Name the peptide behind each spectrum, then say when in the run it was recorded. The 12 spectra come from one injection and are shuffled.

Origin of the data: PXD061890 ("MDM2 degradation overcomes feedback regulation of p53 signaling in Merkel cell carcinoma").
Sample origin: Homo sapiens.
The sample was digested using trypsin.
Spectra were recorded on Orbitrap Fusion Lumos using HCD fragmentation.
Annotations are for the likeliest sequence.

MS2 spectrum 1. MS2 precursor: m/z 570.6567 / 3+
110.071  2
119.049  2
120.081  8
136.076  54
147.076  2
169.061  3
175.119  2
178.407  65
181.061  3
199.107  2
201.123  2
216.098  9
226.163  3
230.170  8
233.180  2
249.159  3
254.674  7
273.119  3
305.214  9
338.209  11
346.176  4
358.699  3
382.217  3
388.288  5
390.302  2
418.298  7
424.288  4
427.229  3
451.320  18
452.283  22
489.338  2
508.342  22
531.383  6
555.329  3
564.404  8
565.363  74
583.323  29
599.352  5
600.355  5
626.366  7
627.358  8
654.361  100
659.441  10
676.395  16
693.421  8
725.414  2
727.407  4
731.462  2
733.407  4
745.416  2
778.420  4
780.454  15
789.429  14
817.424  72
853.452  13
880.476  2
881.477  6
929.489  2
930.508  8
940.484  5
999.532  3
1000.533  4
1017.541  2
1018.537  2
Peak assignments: 654.361: b3; 565.363: y3; 817.424: b4; 136.076: imm(Y); 583.323: b2; 508.342: y2; 452.283: b1; 451.320: y1; 676.395: y4-NH3; 780.454: y5; 789.429: a4; 305.214: whole tag; 216.098: int SQ; 693.421: y4; 930.508: b5; 120.081: imm(F); 254.674: y2(2+); 626.366: a3; 424.288: a1; 1000.533: b6-H2O isotope; 999.532: b6-H2O; 555.329: a2; 226.163: y1(2+); 273.119: int SQG; 382.217: y5-NH3(2+); 1018.537: b6 isotope; 1017.541: b6; 201.123: int LS
Plausible peptides: {"[+304.2071]-FMAYLSQGGK[+304.2071]": "high, 99%"}
RT: 52.8 min

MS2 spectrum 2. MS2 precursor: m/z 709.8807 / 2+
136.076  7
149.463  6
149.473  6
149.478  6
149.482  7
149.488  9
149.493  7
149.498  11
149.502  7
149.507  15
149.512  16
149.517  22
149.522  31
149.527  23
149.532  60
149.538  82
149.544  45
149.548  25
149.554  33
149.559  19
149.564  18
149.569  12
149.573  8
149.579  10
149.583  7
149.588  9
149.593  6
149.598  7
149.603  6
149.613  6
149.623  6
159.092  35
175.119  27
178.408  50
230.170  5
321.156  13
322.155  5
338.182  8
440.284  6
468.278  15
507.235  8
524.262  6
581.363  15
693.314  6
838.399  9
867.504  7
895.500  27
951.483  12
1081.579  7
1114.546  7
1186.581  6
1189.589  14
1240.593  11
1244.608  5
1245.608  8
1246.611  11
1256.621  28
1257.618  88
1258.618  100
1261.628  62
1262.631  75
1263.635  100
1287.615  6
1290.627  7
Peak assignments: 159.092: imm(W); 175.119: y1; 895.500: b4; 581.363: b2; 468.278: b1; 321.156: y2-NH3; 951.483: y6; 838.399: y5; 338.182: y2; 507.235: y3-NH3; 136.076: imm(Y); 1081.579: b5; 867.504: a4; 440.284: a1; 524.262: y3; 693.314: y4-NH3
Plausible peptides: {"[+304.2071]-YLQWWYR": "high, 98%"}
RT: 56.2 min

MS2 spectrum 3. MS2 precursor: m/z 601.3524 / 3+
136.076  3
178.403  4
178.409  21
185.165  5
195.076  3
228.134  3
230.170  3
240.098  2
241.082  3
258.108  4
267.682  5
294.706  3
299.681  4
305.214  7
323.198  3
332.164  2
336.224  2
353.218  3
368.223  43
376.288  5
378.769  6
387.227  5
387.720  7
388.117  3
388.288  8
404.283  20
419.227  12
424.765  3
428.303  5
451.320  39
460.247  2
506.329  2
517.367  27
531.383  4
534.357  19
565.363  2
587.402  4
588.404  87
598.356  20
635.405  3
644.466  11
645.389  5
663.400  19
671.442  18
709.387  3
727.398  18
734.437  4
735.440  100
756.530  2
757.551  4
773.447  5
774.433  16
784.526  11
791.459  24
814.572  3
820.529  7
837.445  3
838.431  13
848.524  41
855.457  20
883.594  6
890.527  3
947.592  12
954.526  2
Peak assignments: 735.440: b4; 588.404: b3; 848.524: b5; 451.320: y1; 517.367: b2; 791.459: y4-CH4SO; 855.457: y4; 598.356: y2; 404.283: b1; 663.400: y3-CH4SO; 534.357: y2-CH4SO; 727.398: y3; 671.442: b4-CH4SO; 838.431: y4-NH3; 419.227: y4-H2O(2+); 947.592: b6; 784.526: b5-CH4SO; 820.529: a5; 305.214: whole tag; 883.594: b6-CH4SO; 376.288: a1; 267.682: y2-CH4SO(2+); 258.108: int QE; 299.681: y2(2+); 890.527: y5-CH4SO; 837.445: y4-H2O; 709.387: y3-H2O; 228.134: int VQ; 240.098: int QE-H2O; 954.526: y5; 332.164: int LAM[+15.9949]
Plausible peptides: {"[+304.2071]-VLAM[+15.9949]LVQEM[+15.9949]K[+304.2071]": "high, 99%"}
RT: 55.2 min

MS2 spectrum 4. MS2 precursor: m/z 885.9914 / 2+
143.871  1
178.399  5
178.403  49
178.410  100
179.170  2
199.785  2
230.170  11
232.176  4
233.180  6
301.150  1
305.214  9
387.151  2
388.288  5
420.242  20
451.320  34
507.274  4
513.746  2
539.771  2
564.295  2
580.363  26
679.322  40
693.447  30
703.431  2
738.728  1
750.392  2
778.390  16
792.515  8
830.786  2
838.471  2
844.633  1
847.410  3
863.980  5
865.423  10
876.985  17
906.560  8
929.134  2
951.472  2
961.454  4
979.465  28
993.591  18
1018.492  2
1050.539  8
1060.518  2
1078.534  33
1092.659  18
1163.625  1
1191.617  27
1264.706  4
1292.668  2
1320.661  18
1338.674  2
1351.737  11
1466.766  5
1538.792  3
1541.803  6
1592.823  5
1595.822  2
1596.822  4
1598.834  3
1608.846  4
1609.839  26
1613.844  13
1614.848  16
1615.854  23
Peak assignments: 679.322: b4; 451.320: y1; 1078.534: b8; 693.447: y3; 979.465: b7; 1191.617: b9; 580.363: y2; 420.242: b1; 1092.659: y7; 993.591: y6; 1320.661: b10; 876.985: precursor-H2O(2+); 778.390: b5; 1351.737: y10; 865.423: b6; 305.214: whole tag; 1050.539: a8; 906.560: y5; 792.515: y4; 507.274: b2; 1264.706: y9; 961.454: b7-H2O; 847.410: b6-H2O; 1292.668: a10; 564.295: b3; 951.472: a7; 750.392: a5; 1060.518: b8-H2O; 301.150: int VSN; 1163.625: a9
Plausible peptides: {"[+304.2071]-DSGDVSNVIEK[+304.2071]": "high, 99%"}
RT: 20.7 min

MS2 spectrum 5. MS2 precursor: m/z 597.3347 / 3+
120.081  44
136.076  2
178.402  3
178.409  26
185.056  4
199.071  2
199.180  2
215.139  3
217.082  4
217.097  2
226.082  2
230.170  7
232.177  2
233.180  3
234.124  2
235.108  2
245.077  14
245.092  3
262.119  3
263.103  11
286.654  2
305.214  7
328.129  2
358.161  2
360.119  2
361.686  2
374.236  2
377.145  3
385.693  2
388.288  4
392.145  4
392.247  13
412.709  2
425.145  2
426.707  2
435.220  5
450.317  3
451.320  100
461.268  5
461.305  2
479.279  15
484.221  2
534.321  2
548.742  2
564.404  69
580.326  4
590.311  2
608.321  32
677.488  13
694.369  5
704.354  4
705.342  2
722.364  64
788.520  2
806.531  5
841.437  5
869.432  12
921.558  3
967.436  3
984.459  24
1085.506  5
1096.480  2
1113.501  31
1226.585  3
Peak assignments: 451.320: y1; 564.404: y2; 722.364: b4; 120.081: imm(F); 608.321: b3; 1113.501: b7; 984.459: b6; 479.279: b2; 245.077: int DE; 677.488: y3; 392.247: b1; 869.432: b5; 263.103: int FD; 305.214: whole tag; 461.268: b2-H2O; 1085.506: a7; 841.437: a5; 806.531: y4; 694.369: a4; 580.326: a3; 704.354: b4-H2O; 392.145: int FDE; 217.082: int SE; 967.436: b6-NH3; 377.145: int NFD; 1226.585: b8; 262.119: int NF; 921.558: y5; 199.071: int SE-H2O; 1096.480: b7-NH3; 235.108: int FD-CO; 234.124: int NF-CO; 705.342: b4-NH3; 590.311: b3-H2O; 788.520: y4-H2O; 358.161: int DEL
Plausible peptides: {"[+304.2071]-SSENFDELLK[+304.2071]": "high, 99%"}
RT: 44.4 min

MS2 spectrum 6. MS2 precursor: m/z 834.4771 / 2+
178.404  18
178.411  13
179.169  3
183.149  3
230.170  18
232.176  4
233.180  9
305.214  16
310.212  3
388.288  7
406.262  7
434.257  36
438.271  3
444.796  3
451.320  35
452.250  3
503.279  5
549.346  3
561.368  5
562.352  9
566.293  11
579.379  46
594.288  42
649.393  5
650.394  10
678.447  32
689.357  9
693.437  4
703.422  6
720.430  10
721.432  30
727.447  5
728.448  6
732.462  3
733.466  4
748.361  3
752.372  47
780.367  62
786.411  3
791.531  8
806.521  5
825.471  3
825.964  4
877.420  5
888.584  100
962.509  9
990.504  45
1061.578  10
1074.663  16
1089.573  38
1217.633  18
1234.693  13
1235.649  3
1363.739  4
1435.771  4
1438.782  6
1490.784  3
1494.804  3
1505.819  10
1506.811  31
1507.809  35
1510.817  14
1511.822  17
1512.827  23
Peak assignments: 888.584: y5; 780.367: b3; 752.372: a3; 579.379: y2; 990.504: b5; 594.288: b2; 1089.573: b6; 434.257: b1; 451.320: y1; 678.447: y3; 1217.633: b7; 305.214: whole tag; 1074.663: y6; 1234.693: y7; 566.293: a2; 1061.578: a6; 962.509: a5; 562.352: y2-NH3; 791.531: y4; 406.262: a1; 877.420: b4; 561.368: y2-H2O; 825.964: precursor-NH3(2+); 438.271: int PLVQ; 825.471: precursor-H2O(2+); 444.796: y5(2+); 310.212: int PLV
Plausible peptides: {"[+304.2071]-EC[+57.0215]WPLVQK[+304.2071]": "high, 99%"}
RT: 41.1 min

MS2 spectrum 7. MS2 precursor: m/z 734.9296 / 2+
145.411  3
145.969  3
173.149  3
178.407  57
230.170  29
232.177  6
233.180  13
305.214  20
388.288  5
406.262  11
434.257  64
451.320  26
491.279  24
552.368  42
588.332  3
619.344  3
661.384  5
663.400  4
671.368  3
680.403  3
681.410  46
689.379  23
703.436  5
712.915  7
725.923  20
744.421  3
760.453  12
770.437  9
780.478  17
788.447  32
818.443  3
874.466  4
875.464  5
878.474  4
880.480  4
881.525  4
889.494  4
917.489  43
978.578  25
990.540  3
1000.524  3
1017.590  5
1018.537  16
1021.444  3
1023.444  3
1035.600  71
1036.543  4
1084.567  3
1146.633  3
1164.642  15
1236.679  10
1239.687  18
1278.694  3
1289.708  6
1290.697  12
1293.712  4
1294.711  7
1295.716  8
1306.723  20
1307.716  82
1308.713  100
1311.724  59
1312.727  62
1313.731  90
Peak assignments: 1035.600: y7; 434.257: b1; 681.410: y3; 917.489: b6; 552.368: y2; 788.447: b5; 451.320: y1; 978.578: y6; 491.279: b2; 689.379: b4; 305.214: whole tag; 725.923: precursor-H2O(2+); 780.478: y4; 1018.537: b7; 760.453: a5; 406.262: a1; 770.437: b5-H2O; 661.384: a4; 1017.590: y7-H2O; 663.400: y3-H2O; 881.525: y5; 889.494: a6; 588.332: b3; 671.368: b4-H2O; 990.540: a7; 1000.524: b7-H2O
Plausible peptides: {"[+304.2071]-EGPTVETK[+304.2071]": "high, 99%"}
RT: 9.9 min

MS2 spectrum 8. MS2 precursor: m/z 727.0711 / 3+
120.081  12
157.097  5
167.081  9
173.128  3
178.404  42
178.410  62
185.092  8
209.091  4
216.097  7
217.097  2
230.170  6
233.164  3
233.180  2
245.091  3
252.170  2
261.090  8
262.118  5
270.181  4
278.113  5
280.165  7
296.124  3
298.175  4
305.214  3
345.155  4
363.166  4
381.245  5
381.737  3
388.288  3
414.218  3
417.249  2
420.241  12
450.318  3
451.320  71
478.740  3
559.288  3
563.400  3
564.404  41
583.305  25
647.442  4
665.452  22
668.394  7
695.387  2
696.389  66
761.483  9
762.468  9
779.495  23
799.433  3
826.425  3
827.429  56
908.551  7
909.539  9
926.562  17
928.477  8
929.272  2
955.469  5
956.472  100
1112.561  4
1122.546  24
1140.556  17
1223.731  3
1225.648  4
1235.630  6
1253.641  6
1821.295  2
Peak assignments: 956.472: b5; 451.320: y1; 696.389: b3; 827.429: b4; 564.404: y2; 583.305: b2; 1122.546: b7-H2O; 779.495: y4; 665.452: y3; 926.562: y5; 1140.556: b7; 420.241: b1; 120.081: imm(F); 762.468: y4-NH3; 909.539: y5-NH3; 167.081: int PS-H2O; 761.483: y4-H2O; 928.477: a5; 261.090: int ME; 185.092: int PS; 668.394: a3; 280.165: int PSI-H2O; 216.097: int NT; 908.551: y5-H2O; 1235.630: b8-H2O; 1253.641: b8; 157.097: int PS-CO; 262.118: int FN; 381.245: y4-H2O(2+); 345.155: int FNT-H2O; 647.442: y3-H2O; 363.166: int FNT; 1225.648: a8; 298.175: int PSI; 1112.561: a7; 305.214: whole tag; 799.433: a4; 1223.731: y8; 381.737: y4-NH3(2+); 559.288: int PSIFN
Plausible peptides: {"[+304.2071]-DYIMEPSIFNTLK[+304.2071]": "high, 99%"}
RT: 81.6 min

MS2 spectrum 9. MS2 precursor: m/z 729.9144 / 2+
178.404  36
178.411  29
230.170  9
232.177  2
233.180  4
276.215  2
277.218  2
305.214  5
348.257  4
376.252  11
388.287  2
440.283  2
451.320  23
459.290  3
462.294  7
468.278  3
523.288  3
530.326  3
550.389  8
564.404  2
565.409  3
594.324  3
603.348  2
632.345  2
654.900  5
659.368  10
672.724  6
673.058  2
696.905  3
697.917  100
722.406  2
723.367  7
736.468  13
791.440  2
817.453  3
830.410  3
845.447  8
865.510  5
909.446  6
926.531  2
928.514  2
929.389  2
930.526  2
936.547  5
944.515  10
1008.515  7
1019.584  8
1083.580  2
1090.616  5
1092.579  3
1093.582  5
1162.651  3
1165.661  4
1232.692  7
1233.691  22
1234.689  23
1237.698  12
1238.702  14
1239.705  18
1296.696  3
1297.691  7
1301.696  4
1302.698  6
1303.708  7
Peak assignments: 697.917: precursor-CH4SO(2+); 451.320: y1; 736.468: y3; 376.252: b1; 659.368: b4-CH4SO; 944.515: b6-CH4SO; 845.447: b5-CH4SO; 550.389: y2; 1019.584: y6-CH4SO; 723.367: b4; 1008.515: b6; 909.446: b5; 305.214: whole tag; 936.547: y5; 865.510: y4; 348.257: a1; 530.326: b3-CH4SO; 594.324: b3; 459.290: b2-CH4SO; 523.288: b2; 1083.580: y6
Plausible peptides: {"[+304.2071]-AM[+15.9949]AEWVK[+304.2071]": "high, 99%"}
RT: 20.5 min

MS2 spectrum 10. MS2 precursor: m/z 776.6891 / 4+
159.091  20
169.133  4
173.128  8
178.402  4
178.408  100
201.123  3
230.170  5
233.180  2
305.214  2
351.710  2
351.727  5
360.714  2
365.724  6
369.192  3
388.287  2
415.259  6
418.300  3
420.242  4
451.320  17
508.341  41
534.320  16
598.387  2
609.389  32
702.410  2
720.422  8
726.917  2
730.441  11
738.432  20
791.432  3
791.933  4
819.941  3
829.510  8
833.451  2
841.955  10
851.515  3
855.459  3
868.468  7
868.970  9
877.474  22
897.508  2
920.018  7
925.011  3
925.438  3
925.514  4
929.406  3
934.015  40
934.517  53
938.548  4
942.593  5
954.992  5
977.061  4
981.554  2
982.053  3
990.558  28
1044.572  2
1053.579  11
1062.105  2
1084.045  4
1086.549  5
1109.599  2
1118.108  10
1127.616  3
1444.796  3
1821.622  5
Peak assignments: 934.517: b16(2+) isotope; 508.341: y2; 934.015: b16(2+); 609.389: y3; 990.558: b17(2+); 877.474: b15(2+); 738.432: y4; 159.091: imm(W); 451.320: y1; 534.320: b2; 730.441: b4; 1118.108: b19-H2O(2+); 841.955: b14(2+); 868.970: b15-H2O(2+) isotope; 829.510: b5; 173.128: int SI-CO; 720.422: y4-H2O; 868.468: b15-H2O(2+); 942.593: b6; 938.548: y6; 925.514: b16-H2O(2+) isotope; 791.933: b13(2+) isotope; 925.011: b16-H2O(2+); 791.432: b13(2+); 982.053: b17-NH3(2+); 1444.796: b12; 851.515: y5; 201.123: int SI; 702.410: y10-H2O(2+); 305.214: whole tag; 981.554: b17-H2O(2+); 360.714: y4-H2O(2+)
Plausible peptides: {"[+304.2071]-TQPVVLGTASADHTALLWSIETGK[+304.2071]": "high, 99%"}
RT: 73.5 min

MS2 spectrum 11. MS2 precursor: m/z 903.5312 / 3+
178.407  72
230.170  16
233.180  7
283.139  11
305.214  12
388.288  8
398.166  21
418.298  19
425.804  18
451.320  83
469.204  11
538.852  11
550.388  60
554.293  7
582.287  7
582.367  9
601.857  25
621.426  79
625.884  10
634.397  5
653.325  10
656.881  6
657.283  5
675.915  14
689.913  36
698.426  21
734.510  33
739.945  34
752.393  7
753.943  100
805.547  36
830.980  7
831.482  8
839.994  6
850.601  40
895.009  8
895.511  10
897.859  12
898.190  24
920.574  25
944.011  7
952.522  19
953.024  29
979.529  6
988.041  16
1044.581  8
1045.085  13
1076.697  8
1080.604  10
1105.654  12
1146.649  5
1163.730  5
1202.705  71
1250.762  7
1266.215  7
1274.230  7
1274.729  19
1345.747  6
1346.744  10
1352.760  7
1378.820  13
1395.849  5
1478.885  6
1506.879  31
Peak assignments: 753.943: b8(2+); 451.320: y1; 621.426: y3; 1202.705: y9; 550.388: y2; 850.601: b2; 805.547: y5; 689.913: b7(2+); 734.510: y4; 1506.879: b8; 953.024: b12(2+) isotope; 920.574: y6; 601.857: y9(2+); 898.190: precursor-NH3(3+) isotope; 398.166: int PGQD; 952.522: b12(2+); 418.298: b1; 425.804: b2(2+); 988.041: b13(2+); 1045.085: b14(2+) isotope; 1378.820: b7; 305.214: whole tag; 1105.654: y8; 897.859: precursor-NH3(3+); 283.139: int QPG; 469.204: int PGQDA; 538.852: b4(2+); 895.511: b11(2+) isotope; 625.884: b6(2+); 582.367: b5(2+); 831.482: b10(2+) isotope; 1044.581: b14(2+); 895.009: b11(2+); 1076.697: b4; 944.011: b12-NH3(2+); 1250.762: b6; 582.287: int PGQDAL; 830.980: b10(2+); 1478.885: a8; 656.881: y10-H2O(2+); 979.529: b13-NH3(2+); 1163.730: b5; 657.283: int PESSQQ
Plausible peptides: {"[+304.2071]-LK[+304.2071]PESSQQPGQDALAVK[+304.2071]": "high, 99%"}
RT: 28.9 min

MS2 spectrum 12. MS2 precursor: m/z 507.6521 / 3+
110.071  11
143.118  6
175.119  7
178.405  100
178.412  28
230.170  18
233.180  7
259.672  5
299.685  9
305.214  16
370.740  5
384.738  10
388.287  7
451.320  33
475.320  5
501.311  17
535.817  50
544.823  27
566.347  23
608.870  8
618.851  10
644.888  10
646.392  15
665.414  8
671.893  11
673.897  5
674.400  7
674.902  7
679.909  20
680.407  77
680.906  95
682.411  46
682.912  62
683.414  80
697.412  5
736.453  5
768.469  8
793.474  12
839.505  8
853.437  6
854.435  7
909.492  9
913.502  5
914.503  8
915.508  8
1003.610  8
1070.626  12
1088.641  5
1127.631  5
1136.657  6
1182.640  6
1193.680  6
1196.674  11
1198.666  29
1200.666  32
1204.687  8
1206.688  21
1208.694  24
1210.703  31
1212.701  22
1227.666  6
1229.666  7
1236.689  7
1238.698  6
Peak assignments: 535.817: b8(2+); 451.320: y1; 566.347: y2; 501.311: b2-NH3; 305.214: whole tag; 1070.626: b8; 793.474: y5; 384.738: b5-NH3(2+); 299.685: b3-NH3(2+); 1003.610: y7; 768.469: b5-NH3; 665.414: y3; 839.505: b6-NH3; 259.672: b2(2+); 736.453: y4
Plausible peptides: {"[+304.2071]-GRPLGAVDK[+304.2071]": "high, 99%"}
RT: 10.8 min